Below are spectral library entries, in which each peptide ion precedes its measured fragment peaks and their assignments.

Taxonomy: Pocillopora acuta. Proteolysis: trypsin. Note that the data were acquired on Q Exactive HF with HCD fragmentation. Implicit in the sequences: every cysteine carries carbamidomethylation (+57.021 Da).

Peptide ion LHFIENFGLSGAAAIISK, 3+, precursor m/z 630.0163
130.09 11 y1-17
136.08 15
143.12 14
145.06 17
147.11 22 y1
166.06 6
169.06 6
171.11 12
173.13 17
175.12 14
183.11 11
185.13 10
187.07 21
199.18 59
201.12 31
214.12 7 internal AAA
215.14 7
216.10 10 internal SGA
227.18 27
228.13 7
229.12 7
233.16 10
234.12 14
234.15 29 y2
240.13 21 internal GLS-18
251.07 7
251.15 36 b2
256.17 10 internal AAI
258.14 31 internal GLS
271.14 16 internal GAAA
286.14 13
287.14 7 internal SGAA
304.12 15
340.16 12
347.23 39 y3
351.17 28
356.22 11
357.22 7 y8-17^2
358.17 29
369.18 32
374.24 15
384.22 22
387.19 9
398.22 45 b3
422.24 10
428.72 8
437.23 9
440.28 10
450.23 11
457.24 10
460.31 21 y4
468.24 8
471.26 28
479.74 11 b8^2
482.26 7
487.33 11
504.24 8 internal FIEN
511.30 18 b4
516.31 7
519.28 7
528.27 7
531.35 28 y5
584.34 13
602.39 38 y6
613.34 8
634.40 17
640.34 20 b5
641.34 8
657.40 9
673.42 26 y7
681.82 8
682.34 8
705.43 32
710.37 12
730.45 78 y8
737.37 8 b6-17
742.50 12
746.40 9
754.39 72 b6
772.42 11
776.47 97
817.48 100 y9
845.40 9
875.54 31
887.46 34
901.45 12 b7
902.44 8
905.54 20
930.50 15
941.45 18 b8-17
958.48 94 b8
976.58 48
987.59 14 y11
991.54 12
1000.54 18
1001.55 19
1016.57 8
1034.59 41
1071.56 10 b9
1147.67 8
P(correct): 0.99

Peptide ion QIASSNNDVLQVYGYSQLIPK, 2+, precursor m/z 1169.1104
196.14 5
197.13 9
214.15 29 a2
216.10 5 internal SQ
224.14 5 b2-18
226.15 14 y2-18
242.15 18 b2
244.17 100 y2
295.18 8 b3-18
296.16 9 b3-17
304.10 4
313.19 14 b3
329.18 8 internal SQL
357.25 16 y3
382.21 4 b4-18
383.19 8 b4-17
400.22 4 b4
431.15 5
452.21 4
470.33 6 y4
501.16 5
518.18 9
549.27 8
572.20 5
582.22 4
583.29 4
589.22 7
598.39 4 y5
599.24 7
600.23 4
635.33 4
662.35 7
667.31 4
671.26 4
684.33 4
685.43 13 y6
688.29 5
694.32 4
695.31 5
698.31 9 b7-17
712.33 11
713.32 6
730.33 4
766.36 4
784.35 4
795.32 6
796.31 8
811.40 8
812.36 9 b8-18
813.34 16 b8-17
825.41 10
830.36 7 b8
848.50 5
867.38 4
877.37 4
894.40 6
895.38 10
905.51 29 y8
907.50 4
911.42 8 b9-18
912.41 18 b9-17
921.44 4
922.43 7
924.48 8
929.43 11 b9
939.46 11
953.46 4
1007.49 4
1024.51 6 b10-18
1025.50 10 b10-17
1034.52 5
1035.52 5
1042.52 6 b10
1052.54 13
1068.57 45 y9
1151.60 5
1152.58 8
1153.56 7 b11-17
1160.11 6 precursor-18^2
1165.63 5
1235.60 5
1251.63 7 b12-18
1252.62 13 b12-17
1269.64 5 b12
1278.68 7 y11-17
1295.70 26 y11
1397.65 4
1408.78 32 y12
1414.69 4 b13-18
1415.69 4 b13-17
1507.86 9 y13
1622.88 8 y14
1736.92 6 y15
1850.96 8 y16
1938.00 6 y17
1963.93 4 b18-17
2025.02 8 y18
2027.01 5
2077.06 4
2096.06 7 y19
P(correct): 0.99

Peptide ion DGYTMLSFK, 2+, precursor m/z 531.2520
74.06 7 imm(T)
84.04 6
84.08 14 imm(K-17)
85.04 2
86.10 69 imm(L/I)
87.06 2
88.04 8 a1
101.07 2
102.06 5
104.05 7 imm(M)
110.07 10
120.08 24 imm(F)
122.08 2
127.05 5
129.10 23 y1-18
130.09 8 y1-17
136.08 100 imm(Y)
143.12 6
145.06 8 a2
145.10 2
147.11 18 y1
159.09 2
169.10 2
169.13 2
171.11 4
173.06 7 b2
173.13 3 internal LS-28
175.12 7
183.11 2 internal LS-18
183.15 6
185.13 2
185.16 4
186.12 3
193.10 3
197.13 2
199.18 7
200.14 2
201.11 3
201.12 6 internal LS
205.10 3 internal TM-28
207.11 3 internal SF-28
211.14 3
212.10 2
213.16 2
215.14 3
227.18 4
228.13 3
229.12 2
233.10 4 internal TM
233.13 4
234.14 3
235.11 2 internal SF
237.12 3 internal YT-28
244.17 7
247.11 2 internal YT-18
249.12 2
251.07 2
261.12 5
265.12 3 internal YT
276.17 3 y2-18
277.12 2
288.20 2
290.11 5
294.18 10 y2
304.12 4
306.12 3
310.21 2
318.18 2
332.16 2 internal MLS
335.70 3
336.11 2
336.15 3
346.18 2 internal TML
381.21 18 y3
415.20 3
417.25 3
419.16 2 b4-18
433.21 2 internal TMLS
436.22 2 y7-18^2
437.16 2 b4
445.16 3
458.31 2
494.30 13 y4
581.26 2
614.35 4
625.34 15 y5
629.40 3
656.26 2
670.39 11
726.39 26 y6
735.38 3
736.37 2
755.34 2
801.43 4
827.49 2
839.54 2
848.46 2
889.44 3 y7
898.48 2
975.47 5
P(correct): 0.99

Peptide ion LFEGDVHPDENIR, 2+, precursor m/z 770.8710
110.07 24 imm(H)
115.09 3
120.08 17 imm(F)
122.08 4
129.10 27
130.09 5
133.04 6
136.08 40
143.12 5
147.11 8
159.09 3
169.13 3
171.11 5
175.12 19 y1
185.09 3
187.11 3
199.18 4
201.12 6
213.16 3
226.12 3
228.14 3 internal NI
233.16 24 a2
237.13 3 internal VH
239.12 3
241.08 3
244.13 3
244.16 3
248.16 4
261.16 15 b2
267.11 6
277.12 7 internal FE
288.20 3 y2
299.14 4
302.10 4 internal EGD
304.13 11
367.16 6
399.42 3
400.23 6
402.24 8 y3
440.72 9 y7^2
490.25 3 y8^2
510.23 3
512.25 3
514.24 4
527.24 3
531.29 16 y4
538.22 4
562.25 12 b5
576.28 10 y10^2
597.31 5
611.78 3
629.30 3 y5-17
631.80 6 y11-18^2
633.32 6 a6
640.80 12 y11^2
643.28 3
646.31 3 y5
647.32 4
661.32 7 b6
685.29 5
691.32 4
700.36 4
714.33 13 y12^2
719.31 3
725.32 3
726.33 4 y6-17
729.34 3
730.38 4
734.35 5
735.84 3
738.38 3
739.38 4
743.37 100 y6
747.33 3
753.36 5
761.87 7 precursor-18^2
762.37 7 precursor-17^2
767.41 4
780.36 5 b7-18
786.36 4
787.40 3
798.38 15 b7
854.38 4
863.41 3 y7-17
875.90 5
880.43 39 y7
895.47 5
906.40 3
933.40 4
979.49 14 y8
996.52 5
997.50 4
1005.46 4
1009.45 4
1010.44 4 b9
1094.52 5 y9
1134.52 3 y10-17
1151.54 15 y10
1193.59 3
1280.58 13 y11
P(correct): 0.99